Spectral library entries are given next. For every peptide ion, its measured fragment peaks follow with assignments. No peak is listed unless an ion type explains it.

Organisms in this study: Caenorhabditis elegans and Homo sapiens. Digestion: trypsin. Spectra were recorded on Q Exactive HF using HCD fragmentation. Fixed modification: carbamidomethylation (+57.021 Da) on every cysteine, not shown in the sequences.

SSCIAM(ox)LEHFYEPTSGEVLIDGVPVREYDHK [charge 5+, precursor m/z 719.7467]
	266.161 | 308 (y2-H2O)
	268.129 | 158 (PTS-H2O internal)
	284.172 | 970 (y2)
	286.139 | 379 (PTS internal)
	317.091 | 285 (b3-H2O)
	335.102 | 194 (b3)
	343.159 | 106 (PTSG internal)
	399.223 | 102 (GEVL internal)
	448.187 | 85 (b4)
	472.204 | 470 (PTSGE internal)
	513.261 | 171 (y8-H2O²⁺)
	522.267 | 293 (y8²⁺)
	571.271 | 119 (PTSGEV internal)
	577.243 | 101 (EHFY internal)
	591.310 | 216 (y10-H2O²⁺)
	600.312 | 597 (y10²⁺)
	648.818 | 260 (y11-H2O²⁺)
	657.827 | 786 (y11²⁺)
	705.366 | 256 (y12-H2O²⁺)
	714.368 | 999 (y12²⁺)
	760.364 | 233 (PVREYD internal)
	761.910 | 188 (y13-H2O²⁺)
	770.909 | 760 (y13²⁺)
	820.451 | 209 (y14²⁺)
	908.385 | 92 (b8)
	956.991 | 111 (y17²⁺)
	1026.510 | 120 (y8-NH3)
	1043.528 | 583 (y8)
	1199.616 | 153 (y10)
	1355.573 | 194 (b11)
	1484.618 | 839 (b12)
How sure: very strong

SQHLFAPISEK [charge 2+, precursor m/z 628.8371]
	101.072 | 45 (imm. Q)
	102.055 | 86 (imm. E)
	110.072 | 999 (imm. H)
	120.081 | 56 (imm. F)
	129.102 | 333 (y1-H2O)
	130.087 | 237 (y1-NH3)
	147.113 | 448 (y1)
	169.096 | 40 (AP internal)
	183.149 | 101 (PI-CO internal)
	199.072 | 129 (b2-NH3)
	201.123 | 57 (IS internal)
	211.144 | 70 (PI internal)
	216.098 | 171 (b2)
	217.082 | 66 (SE internal)
	223.156 | 328 (HL-CO internal)
	251.150 | 401 (HL internal)
	258.145 | 170 (y2-H2O)
	276.156 | 107 (y2)
	280.165 | 75 (PIS-H2O internal)
	298.175 | 98 (PIS internal)
	316.165 | 46 (FAP internal)
	335.146 | 340 (b3-H2O)
	336.129 | 54 (b3-NH3)
	345.178 | 50 (y3-H2O)
	353.157 | 820 (b3)
	363.187 | 521 (y3)
	391.202 | 100 (b7²⁺)
	398.218 | 66 (HLF internal)
	427.221 | 109 (PISE internal)
	438.245 | 103 (a4)
	466.240 | 263 (b4)
	469.254 | 109 (HLFA internal)
	521.292 | 376 (y9²⁺)
	555.311 | 85 (y5-H2O)
	573.325 | 670 (y5)
	585.314 | 46 (y10²⁺)
	613.312 | 125 (b5)
	644.366 | 283 (y6)
	684.345 | 209 (b6)
	791.431 | 559 (y7)
	904.514 | 339 (y8)
	1041.572 | 195 (y9)
How sure: very strong

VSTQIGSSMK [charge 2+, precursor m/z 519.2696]
	72.081 | 469 (imm. V)
	74.061 | 104 (imm. T)
	84.045 | 205 (imm. Q-NH3)
	84.081 | 350 (imm. K-NH3)
	86.097 | 999 (imm. L/I)
	101.071 | 223 (imm. Q)
	129.102 | 570 (y1-H2O)
	130.087 | 285 (y1-NH3)
	147.113 | 556 (y1)
	159.113 | 120 (a2)
	187.108 | 123 (b2)
	258.144 | 185 (IGS internal)
	509.238 | 89 (y5)
	622.324 | 94 (y6)
How sure: very strong

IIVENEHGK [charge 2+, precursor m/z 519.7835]
	72.082 | 232 (imm. V)
	84.045 | 86 (imm. E-H2O)
	84.081 | 363 (imm. K-NH3)
	86.097 | 999 (imm. L/I)
	87.056 | 65 (imm. N)
	102.056 | 101 (imm. E)
	110.072 | 395 (imm. H)
	129.103 | 544 (y1-H2O)
	130.087 | 220 (y1-NH3)
	147.113 | 514 (y1)
	186.123 | 95 (y2-H2O)
	187.108 | 87 (y2-NH3)
	199.181 | 541 (a2)
	204.135 | 108 (y2)
	227.176 | 173 (b2)
	323.182 | 73 (y3-H2O)
	713.320 | 96 (y6)
	812.392 | 268 (y7)
How sure: very strong

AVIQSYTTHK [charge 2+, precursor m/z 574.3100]
	84.045 | 157 (imm. Q-NH3)
	84.081 | 226 (imm. K-NH3)
	86.097 | 999 (imm. L/I)
	101.072 | 255 (imm. Q)
	110.072 | 298 (imm. H)
	129.102 | 407 (y1-H2O)
	130.087 | 148 (y1-NH3)
	136.076 | 129 (imm. Y)
	143.118 | 536 (a2)
	147.113 | 372 (y1)
	171.113 | 363 (b2)
	284.169 | 94 (y2)
	329.182 | 74 (IQS internal)
	486.268 | 69 (y4)
	736.364 | 262 (y6)
	847.392 | 125 (y7-NH3)
	864.422 | 125 (y7)
	977.507 | 115 (y8)
How sure: very strong

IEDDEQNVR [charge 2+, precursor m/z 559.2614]
	84.045 | 98 (imm. E-H2O)
	86.097 | 999 (imm. L/I)
	87.055 | 52 (imm. N)
	101.071 | 71 (imm. Q)
	102.055 | 170 (imm. E)
	158.092 | 73 (y1-NH3)
	175.119 | 406 (y1)
	215.139 | 375 (a2)
	243.132 | 122 (b2)
	274.185 | 46 (y2)
	388.224 | 43 (y3)
	516.287 | 64 (y4)
	645.333 | 122 (y5)
	760.360 | 97 (y6)
	875.385 | 376 (y7)
	1004.428 | 209 (y8)
How sure: very strong